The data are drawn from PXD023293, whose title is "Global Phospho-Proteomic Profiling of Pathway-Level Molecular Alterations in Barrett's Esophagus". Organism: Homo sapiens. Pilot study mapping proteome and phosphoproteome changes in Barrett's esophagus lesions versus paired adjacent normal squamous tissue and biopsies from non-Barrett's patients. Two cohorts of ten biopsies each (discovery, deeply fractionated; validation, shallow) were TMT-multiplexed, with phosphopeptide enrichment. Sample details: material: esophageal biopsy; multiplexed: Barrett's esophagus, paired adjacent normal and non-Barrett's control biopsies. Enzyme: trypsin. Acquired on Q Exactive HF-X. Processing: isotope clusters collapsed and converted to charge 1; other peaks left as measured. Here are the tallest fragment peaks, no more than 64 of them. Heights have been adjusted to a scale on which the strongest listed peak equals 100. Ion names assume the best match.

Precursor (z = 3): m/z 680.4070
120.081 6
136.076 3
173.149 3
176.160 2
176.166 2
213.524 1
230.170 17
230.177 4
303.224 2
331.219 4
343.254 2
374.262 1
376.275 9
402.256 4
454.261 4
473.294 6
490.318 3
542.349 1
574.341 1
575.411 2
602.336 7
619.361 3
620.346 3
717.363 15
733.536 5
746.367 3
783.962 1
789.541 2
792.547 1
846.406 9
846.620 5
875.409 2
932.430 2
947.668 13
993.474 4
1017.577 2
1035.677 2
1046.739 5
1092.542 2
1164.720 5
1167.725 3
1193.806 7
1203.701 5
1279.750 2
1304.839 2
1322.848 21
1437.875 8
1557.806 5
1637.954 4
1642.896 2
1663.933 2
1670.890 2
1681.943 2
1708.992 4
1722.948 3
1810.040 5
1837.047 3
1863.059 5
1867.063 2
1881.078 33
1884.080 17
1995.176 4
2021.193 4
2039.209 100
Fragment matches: y1 +K[+229.1629] = 376.275, y2 +K[+229.1629] = 733.536, y3 +L = 846.620, y4 +T = 947.668, y5 +V = 1046.739, y6 +F = 1193.806, y7 +E = 1322.848, y8 +N[+0.9840] = 1437.875, y9 2+ +E = 783.962, y10 +A = 1637.954, y11 +A = 1708.992, b1 +[+229.1629]-T = 331.219, b2 +A = 402.256, b3 +A = 473.294, b4 +E = 602.336, b5 +N[+0.9840] = 717.363, b6 +E = 846.406, b7 +F = 993.474, b8 +V = 1092.542, b11 +TLK[+229.1629] = 1663.933, y7-H2O = 1304.839, a1 = 303.224, a2 = 374.262, a4 = 574.341, precursor = 2039.209, imm F = 120.081, tag ion = 230.170
Likeliest peptide: [+229.1629]-TAAEN[+0.9840]EFVTLK[+229.1629]K[+229.1629] (near certain)
Calculated monoisotopic mass: 2038.1919 Da
Error: +3.6 ppm
Explained intensity: 64%
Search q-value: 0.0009
Observed mass: 2038.199 Da
Order taken from the database: none